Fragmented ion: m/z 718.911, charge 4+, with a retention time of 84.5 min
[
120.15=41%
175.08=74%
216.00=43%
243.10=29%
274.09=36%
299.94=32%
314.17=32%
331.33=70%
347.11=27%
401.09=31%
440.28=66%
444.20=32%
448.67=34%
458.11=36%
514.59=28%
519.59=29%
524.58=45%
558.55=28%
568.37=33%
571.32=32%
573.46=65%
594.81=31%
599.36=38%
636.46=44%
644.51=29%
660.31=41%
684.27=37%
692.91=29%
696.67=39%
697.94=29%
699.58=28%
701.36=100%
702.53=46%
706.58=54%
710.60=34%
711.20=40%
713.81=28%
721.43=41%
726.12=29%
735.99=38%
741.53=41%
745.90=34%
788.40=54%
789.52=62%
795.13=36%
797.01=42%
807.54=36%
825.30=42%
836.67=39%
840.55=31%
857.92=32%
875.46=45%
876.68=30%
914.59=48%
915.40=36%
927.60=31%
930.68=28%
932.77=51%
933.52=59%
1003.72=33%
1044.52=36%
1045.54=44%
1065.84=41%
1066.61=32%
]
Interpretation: VGSTLTIAPYVVK(carb)DKVIIGSSGAELGVR
Est. probability: 30%
Other possibilities: VGSTLTIAPYVVKDK(carb)VIIGSSGAELGVR 25%; (carb)-VGSTLTIAPYVVKDKVIIGSSGAELGVR 20%
Fragment annotation, taking the likeliest candidate: 175.08 [y1]; 274.09 [y2]; 331.33 [y3]; 440.28 [b5-H2O]; 444.20 [y4]; 573.46 [y5]; 644.51 [y6]; 701.36 [y7]; 702.53 [y7 13C]; 788.40 [y8]; 836.67 [y16^2]; 840.55 [b9]; 857.92 [b16^2]; 875.46 [y9]; 914.59 [b17^2]; 1045.54 [y11]; 1065.84 [y20^2]

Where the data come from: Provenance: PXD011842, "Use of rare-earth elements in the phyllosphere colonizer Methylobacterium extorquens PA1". Taxon: Methylorubrum extorquens PA1. The sample: strain: PA1; material: bacterial cells. Protease for the digest: trypsin. The instrument was Orbitrap Fusion, and the fragmentation method was HCD. Fragment masses are of low resolution, good to about 0.5 m/z.